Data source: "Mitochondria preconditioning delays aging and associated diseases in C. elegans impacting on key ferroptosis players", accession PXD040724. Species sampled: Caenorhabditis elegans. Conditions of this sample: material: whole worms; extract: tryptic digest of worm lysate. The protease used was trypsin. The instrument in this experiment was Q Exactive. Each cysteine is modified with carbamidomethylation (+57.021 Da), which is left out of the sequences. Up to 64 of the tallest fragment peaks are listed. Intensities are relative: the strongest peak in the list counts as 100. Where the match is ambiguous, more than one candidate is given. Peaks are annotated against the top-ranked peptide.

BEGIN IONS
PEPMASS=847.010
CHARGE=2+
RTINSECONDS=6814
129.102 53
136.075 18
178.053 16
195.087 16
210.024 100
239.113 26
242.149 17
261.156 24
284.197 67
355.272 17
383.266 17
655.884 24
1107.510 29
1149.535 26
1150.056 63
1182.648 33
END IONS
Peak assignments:
m/z 261.156: y(2)
m/z 1182.648: y(11)
m/z 655.884: y(12)^2
m/z 284.197: b(3)
m/z 383.266: b(4)
m/z 129.102: y(1)-H2O
m/z 355.272: a(4)
Proposed sequence: IGLVKPGVPMDIVLNK [strong]
Elemental formula: C78H137N19O20S; Species: Caenorhabditis elegans